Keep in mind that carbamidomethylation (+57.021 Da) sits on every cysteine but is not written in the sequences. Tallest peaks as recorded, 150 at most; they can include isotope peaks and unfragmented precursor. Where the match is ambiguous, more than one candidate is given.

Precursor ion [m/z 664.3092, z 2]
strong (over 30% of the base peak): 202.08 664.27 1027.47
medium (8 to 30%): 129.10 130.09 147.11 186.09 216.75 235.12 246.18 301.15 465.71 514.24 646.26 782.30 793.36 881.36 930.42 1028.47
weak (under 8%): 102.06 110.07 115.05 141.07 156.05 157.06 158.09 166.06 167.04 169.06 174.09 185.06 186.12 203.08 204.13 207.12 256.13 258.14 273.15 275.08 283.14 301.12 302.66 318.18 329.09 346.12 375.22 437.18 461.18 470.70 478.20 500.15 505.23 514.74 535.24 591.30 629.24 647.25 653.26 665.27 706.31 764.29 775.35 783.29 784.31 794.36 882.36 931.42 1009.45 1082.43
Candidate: SNVPHSDSEEVK
Confidence in the match: secure, 99%
Modifications: none; Calculated monoisotopic mass: 1326.6052 Da; Mass error: -1.0 ppm; Explained intensity: 66%; Bonds covered: 8 of 11; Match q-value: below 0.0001; From protein: Expressed conserved protein (A0A068Y743); Protein's organism: Echinococcus multilocularis; Precursor neutral mass: 1326.604 Da; Order taken from the database: S1-N2, S6-D7, S8-E9
Fragment assignments:
- 147.11: y1
- 246.18: y2
- 375.22: y3
- 591.30: y5
- 793.36: y7
- 930.42: y8
- 465.71: y8++
- 1027.47: y9
- 514.24: y9++
- 202.08: b2
- 301.15: b3
- 1082.43: b10
- 129.10: y1-H2O
- 130.09: y1-NH3
- 775.35: y7-H2O
- 1009.45: y9-H2O
- 505.23: y9-H2O++
- 185.06: b2-NH3
- 283.14: b3-H2O
- 174.09: a2
- 273.15: a3
- 207.12: internal-PH-CO
- 235.12: internal-PH
- 346.12: internal-SEE
- 437.18: internal-PHSD
- 653.26: internal-PHSDSE
- 102.06: imm E
- 110.07: imm H
- 203.08: b2 M+1
- 514.74: y9++ M+1
- 794.36: y7 M+1
- 931.42: y8 M+1
- 1028.47: y9 M+1

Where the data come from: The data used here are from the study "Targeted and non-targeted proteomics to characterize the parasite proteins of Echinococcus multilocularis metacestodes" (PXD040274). The sample analysed here came from Echinococcus multilocularis. Vesicle tissue lysed in 8 M urea, reduced, alkylated, short SDS-PAGE, lane cut into five slices, in-gel trypsin digestion; nanoLC C18 40-min gradient on Q Exactive, data-dependent top-10 label-free acquisition. Recorded for this sample: material: metacestode vesicle tissue; method: nanoLC C18, Q Exactive, data-dependent label-free. The proteins were cleaved with trypsin. Dissociation method: HCD.